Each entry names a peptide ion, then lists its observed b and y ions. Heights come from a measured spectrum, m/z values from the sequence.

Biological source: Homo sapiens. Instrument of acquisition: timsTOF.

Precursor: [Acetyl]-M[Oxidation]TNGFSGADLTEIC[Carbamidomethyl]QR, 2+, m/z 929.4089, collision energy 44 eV
(405.1439, 74%) b3
(463.2082, 69%) y3
(576.2922, 100%) y4
(705.3348, 64%) y5
(806.3825, 64%) y6
(919.4666, 72%) y7
(1034.4935, 47%) y8
(1105.5306, 45%) y9
(1162.5521, 47%) y10
(1249.5841, 46%) y11

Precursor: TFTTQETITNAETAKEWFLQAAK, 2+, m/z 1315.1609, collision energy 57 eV
(530.3297, 47%) y5
(579.2773, 86%) b5
(677.3981, 10%) y6
(708.3199, 46%) b6
(809.3676, 90%) b7
(992.5200, 53%) y8
(1208.5793, 100%) b11
(1292.6997, 55%) y11

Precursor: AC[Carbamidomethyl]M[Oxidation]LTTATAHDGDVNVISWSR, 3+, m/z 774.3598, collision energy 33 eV
(379.1104, 52%) b3
(431.2325, 78%) y7++
(492.1945, 49%) b4
(535.2623, 25%) y4
(537.7390, 62%) b10++
(593.2422, 58%) b5
(595.2524, 80%) b11++
(648.3464, 100%) y5
(692.8339, 68%) y12++
(694.2899, 38%) b6
(765.3270, 38%) b7
(778.8762, 71%) y14++
(787.8323, 75%) b15++
(814.3948, 83%) y15++
(837.3665, 52%) b16++
(861.4577, 27%) y7
(864.9186, 85%) y16++
(915.4424, 36%) y17++
(937.4246, 49%) b18++
(960.5261, 47%) y8
(971.9845, 73%) y18++
(1045.5022, 52%) y19++
(1075.5531, 22%) y9

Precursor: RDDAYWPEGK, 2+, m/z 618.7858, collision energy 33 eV
(272.1353, 38%) b2
(387.1623, 36%) b3
(430.2296, 44%) y4
(616.3090, 59%) y5
(621.2627, 100%) b5
(807.3420, 77%) b6
(850.4094, 28%) y7
(904.3948, 28%) b7
(1033.4374, 29%) b8
(1090.4589, 11%) b9

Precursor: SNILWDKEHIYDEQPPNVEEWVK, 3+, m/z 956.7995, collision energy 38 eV
(315.1663, 53%) b3
(428.2504, 36%) b4
(549.2849, 91%) y9++
(561.3031, 72%) y4
(562.2802, 48%) b9++
(618.8222, 54%) b10++
(700.3539, 14%) b11++
(816.8807, 68%) y13++
(822.3887, 66%) b13++
(886.4179, 89%) b14++
(983.4707, 16%) b16++
(1000.5098, 29%) y8
(1006.4734, 24%) y16++
(1070.5209, 50%) y17++
(1097.5626, 100%) y9
(1128.0344, 36%) y18++
(1221.0741, 20%) y19++
(1225.6212, 18%) y10

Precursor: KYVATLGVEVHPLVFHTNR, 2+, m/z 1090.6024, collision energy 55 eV
(292.1656, 14%) b2
(390.2096, 46%) y3
(391.2340, 100%) b3
(462.2711, 38%) b4
(527.2685, 44%) y4
(563.3188, 10%) b5
(674.3369, 52%) y5
(676.4028, 55%) b6
(733.4243, 14%) b7
(773.4053, 67%) y6
(832.4927, 14%) b8
(886.4894, 18%) y7
(961.5353, 35%) b9
(983.5421, 23%) y8
(1060.6038, 85%) b10
(1120.6011, 30%) y9
(1197.6626, 31%) b11
(1219.6694, 14%) y10
(1294.7155, 7%) b12
(1348.7120, 36%) y11
(1447.7805, 26%) y12
(1504.8019, 28%) y13
(1506.8679, 34%) b14

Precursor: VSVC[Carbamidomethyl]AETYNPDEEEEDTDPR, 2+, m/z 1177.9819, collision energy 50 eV
(272.1717, 40%) y2
(387.1987, 31%) y3
(488.2463, 41%) y4
(517.2439, 98%) b5
(603.2733, 100%) y5
(646.2865, 38%) b6
(732.3159, 53%) y6
(747.3342, 28%) b7
(861.3585, 18%) y7
(910.3975, 48%) b8
(990.4011, 32%) y8
(1024.4404, 19%) b9
(1331.5233, 44%) y11
(1365.5627, 18%) b12
(1445.5663, 45%) y12
(1494.6053, 21%) b13

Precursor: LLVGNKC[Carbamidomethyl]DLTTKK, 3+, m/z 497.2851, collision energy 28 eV
(227.1754, 46%) b2
(477.3031, 41%) y4
(497.2735, 43%) y8++
(582.8057, 82%) y10++
(590.3872, 18%) y5
(632.3399, 100%) y11++
(672.3712, 29%) b12++
(688.8820, 26%) y12++
(705.4141, 23%) y6
(865.4448, 33%) y7

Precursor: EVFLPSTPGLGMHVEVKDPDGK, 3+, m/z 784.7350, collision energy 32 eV
(229.1183, 19%) b2
(376.1867, 23%) b3
(416.2140, 33%) y4
(489.2708, 31%) b4
(531.2409, 11%) y5
(659.3359, 33%) y6
(758.4043, 10%) y7
(774.4033, 19%) b7
(789.9009, 26%) y15++
(883.9407, 36%) y17++
(932.4671, 100%) y18++
(986.5153, 25%) y9
(989.0092, 19%) y19++
(1062.5433, 9%) y20++

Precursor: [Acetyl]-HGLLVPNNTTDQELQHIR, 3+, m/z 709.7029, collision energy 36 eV
(288.2030, 34%) y2
(333.7059, 43%) y5++
(425.2619, 64%) y3
(462.2565, 67%) y7++
(463.2664, 31%) b4
(494.7642, 32%) b9++
(519.7700, 28%) y8++
(553.3205, 100%) y4
(562.3348, 15%) b5
(570.2938, 74%) y9++
(602.8015, 27%) b11++
(620.8177, 25%) y10++
(659.3875, 35%) b6
(666.4045, 45%) y5
(666.8307, 36%) b12++
(677.8391, 58%) y11++
(731.3521, 3%) b13++
(734.8606, 24%) y12++
(773.4305, 23%) b7
(783.3870, 25%) y13++
(795.4471, 82%) y6
(832.9212, 52%) y14++
(887.4734, 16%) b8
(889.4632, 29%) y15++
(923.5057, 53%) y7
(974.5160, 20%) y17++
(976.9949, 33%) b17++
(1038.5327, 62%) y8
(1089.5687, 29%) b10
(1139.5803, 50%) y9
(1204.5957, 3%) b11
(1240.6281, 24%) y10
(1461.6969, 16%) b13

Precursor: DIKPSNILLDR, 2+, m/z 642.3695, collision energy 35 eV
(516.3140, 36%) y4
(541.2980, 100%) b5
(629.3981, 71%) y5
(768.4250, 86%) b7
(830.4730, 69%) y7
(881.5091, 69%) b8
(927.5258, 76%) y8
(1055.6207, 87%) y9

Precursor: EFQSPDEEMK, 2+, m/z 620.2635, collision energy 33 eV
(407.1959, 11%) y3
(492.2089, 4%) b4
(536.2385, 37%) y4
(589.2617, 28%) b5
(651.2654, 27%) y5
(704.2886, 22%) b6
(748.3182, 100%) y6
(835.3502, 31%) y7
(963.4088, 22%) y8
(1110.4772, 18%) y9

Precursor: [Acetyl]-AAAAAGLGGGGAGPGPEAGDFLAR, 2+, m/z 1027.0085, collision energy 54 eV
(256.1292, 63%) b3
(327.1663, 66%) b4
(359.2401, 76%) y3
(398.2034, 57%) b5
(455.2249, 100%) b6
(506.3085, 6%) y4
(568.3090, 49%) b7
(621.3355, 32%) y5
(625.3304, 60%) b8
(678.3569, 22%) y6
(682.3519, 26%) b9
(739.3734, 20%) b10
(749.3940, 26%) y7
(796.3948, 26%) b11
(878.4366, 19%) y8
(975.4894, 37%) y9
(1032.5109, 35%) y10
(1129.5636, 76%) y11
(1186.5851, 68%) y12
(1257.6222, 26%) y13
(1314.6437, 16%) y14
(1371.6652, 47%) y15
(1485.7081, 56%) y17